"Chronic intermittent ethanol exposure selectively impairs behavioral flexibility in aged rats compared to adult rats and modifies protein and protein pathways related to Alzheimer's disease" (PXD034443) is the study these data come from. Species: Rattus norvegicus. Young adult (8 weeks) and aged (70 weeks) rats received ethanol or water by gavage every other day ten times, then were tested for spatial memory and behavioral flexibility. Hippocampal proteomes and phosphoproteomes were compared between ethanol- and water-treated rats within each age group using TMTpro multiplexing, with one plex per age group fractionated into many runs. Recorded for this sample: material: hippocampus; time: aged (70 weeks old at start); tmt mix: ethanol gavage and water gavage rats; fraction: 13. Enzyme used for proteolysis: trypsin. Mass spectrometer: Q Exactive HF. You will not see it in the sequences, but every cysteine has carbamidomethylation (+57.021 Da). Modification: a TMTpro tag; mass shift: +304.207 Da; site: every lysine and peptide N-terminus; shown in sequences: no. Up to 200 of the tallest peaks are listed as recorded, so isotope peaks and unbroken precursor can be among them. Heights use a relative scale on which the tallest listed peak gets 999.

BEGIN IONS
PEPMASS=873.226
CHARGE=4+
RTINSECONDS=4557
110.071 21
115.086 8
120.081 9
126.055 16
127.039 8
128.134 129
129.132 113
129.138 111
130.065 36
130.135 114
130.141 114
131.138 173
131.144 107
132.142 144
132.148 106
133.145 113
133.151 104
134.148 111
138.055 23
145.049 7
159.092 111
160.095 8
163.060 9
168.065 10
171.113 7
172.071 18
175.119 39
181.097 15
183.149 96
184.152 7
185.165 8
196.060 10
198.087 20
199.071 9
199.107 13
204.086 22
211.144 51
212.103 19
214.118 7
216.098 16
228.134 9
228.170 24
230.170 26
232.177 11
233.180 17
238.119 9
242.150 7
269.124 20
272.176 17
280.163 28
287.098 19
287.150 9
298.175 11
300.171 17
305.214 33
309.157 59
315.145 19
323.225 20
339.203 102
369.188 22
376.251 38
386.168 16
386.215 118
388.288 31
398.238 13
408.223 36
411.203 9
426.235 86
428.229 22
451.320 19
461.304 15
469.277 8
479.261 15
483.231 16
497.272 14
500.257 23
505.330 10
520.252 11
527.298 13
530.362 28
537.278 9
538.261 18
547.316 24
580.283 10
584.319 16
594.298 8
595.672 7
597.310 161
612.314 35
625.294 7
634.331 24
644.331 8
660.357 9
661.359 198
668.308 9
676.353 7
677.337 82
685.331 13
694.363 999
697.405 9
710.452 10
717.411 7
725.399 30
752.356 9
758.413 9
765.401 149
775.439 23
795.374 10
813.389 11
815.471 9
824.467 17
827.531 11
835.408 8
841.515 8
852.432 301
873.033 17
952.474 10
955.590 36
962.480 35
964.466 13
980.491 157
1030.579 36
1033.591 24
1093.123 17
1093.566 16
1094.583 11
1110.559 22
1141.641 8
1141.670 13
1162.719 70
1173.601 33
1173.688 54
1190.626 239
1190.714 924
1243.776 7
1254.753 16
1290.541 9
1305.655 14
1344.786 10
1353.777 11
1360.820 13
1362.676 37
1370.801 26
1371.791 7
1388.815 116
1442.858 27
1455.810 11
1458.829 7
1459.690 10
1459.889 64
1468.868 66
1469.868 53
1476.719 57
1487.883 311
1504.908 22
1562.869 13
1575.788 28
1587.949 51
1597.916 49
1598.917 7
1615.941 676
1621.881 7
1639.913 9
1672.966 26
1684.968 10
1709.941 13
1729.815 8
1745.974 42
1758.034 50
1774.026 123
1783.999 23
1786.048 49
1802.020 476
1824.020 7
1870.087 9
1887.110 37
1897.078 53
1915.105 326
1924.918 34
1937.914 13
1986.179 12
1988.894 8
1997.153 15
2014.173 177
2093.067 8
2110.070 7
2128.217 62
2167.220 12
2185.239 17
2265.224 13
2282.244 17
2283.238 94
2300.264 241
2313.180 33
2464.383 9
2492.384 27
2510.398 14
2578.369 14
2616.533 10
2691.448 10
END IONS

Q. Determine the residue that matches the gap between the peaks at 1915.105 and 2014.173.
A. Spacing 99.068 -> valine (V), residue mass 99.068.

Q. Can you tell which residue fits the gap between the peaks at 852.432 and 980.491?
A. The observed gap, 128.059, agrees with the residue mass of glutamine (Q), 128.059.

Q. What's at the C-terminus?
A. Arginine, symbol R.

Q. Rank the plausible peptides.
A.
1. ANGNPKPTVQWLVNGDPLQSAPPNPNR (prob. 0.99)

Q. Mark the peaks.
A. y6 694.363, b6 1190.714, b10 1615.941, b11 1802.020, b12 1915.105, b9 1487.883, y8 852.432, b16 2300.264, y11 1190.626, b4 661.359, b13 2014.173, tag reporter 131.138, y5 597.310, y9 980.491, y7 765.401, tag reporter 132.142, tag reporter 128.134, a11 1774.026, y3 386.215, b8 1388.815, tag reporter 130.141, tag reporter 130.135, tag reporter 129.132, tag reporter 133.145, tag reporter 134.148, imm W 159.092, tag reporter 129.138, tag reporter 131.144, tag reporter 132.148, tag reporter 133.151, internal PLQ 339.203, internal PL-CO 183.149, b16-NH3 2283.238, internal PTVQ 426.235, y6-NH3 677.337, a6 1162.719, a9 1459.889, b14 2128.217, internal PPN 309.157, y14 1476.719, b6-NH3 1173.688, b12-H2O 1897.078, internal PL 211.144, a10 1587.949, y1 175.119, b1 376.251, y13 1362.676, a12 1887.110, internal PKPTVQ 955.590, y9-H2O 962.480, internal PTVQW 612.314, tag ion 305.214, y11-NH3 1173.601, internal PTVQWL 725.399, internal PK 530.362, y15 1575.788, b18-H2O 2492.384, b8-H2O 1370.801, b3 547.316, y4 500.257, b11-H2O 1783.999, y3-NH3 369.188, internal QWL 428.229, internal GNP 269.124, internal QS-H2O 198.087, internal QW 315.145, internal NP 212.103, internal NGD 287.098, internal NG 172.071, internal WL 300.171, internal WL-CO 272.176, b15 2185.239, b16-H2O 2282.244, b15++ 1093.123, internal VNGD 386.168, y10 1093.566, internal QS 216.098, y4-NH3 483.231, internal PT-H2O 181.097, b13-NH3 1997.153, y12 1305.655, b18 2510.398, internal PLQSA 497.272, internal VQWL 527.298, internal PT 199.107, a8 1360.820, a13 1986.179, b15-H2O 2167.220, internal PPNPN 520.252, internal PKPTV 827.531, internal PTV 298.175, y5-NH3 580.283, y14-NH3 1459.690, internal QW-CO 287.150, b5 758.413, internal VQ 228.134, y8-NH3 835.408, b16-H2O++ 1141.641, b4-NH3 644.331, imm W isotope 160.095, internal LQ 242.150, internal VN 214.118, internal PT-CO 171.113, internal PL-CO isotope 184.152

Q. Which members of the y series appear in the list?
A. y1, y3, y4, y5, y6, y7, y8, y9, y10, y11, y12, y13, y14 and y15.

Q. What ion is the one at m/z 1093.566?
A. m/z 1093.566, ion y10, the last 10 residues (LQSAPPNPNR), charge 1+.

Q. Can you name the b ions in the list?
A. b1, b3, b4, b5, b6, b8, b9, b10, b11, b12, b13, b14, b15, b16 and b18.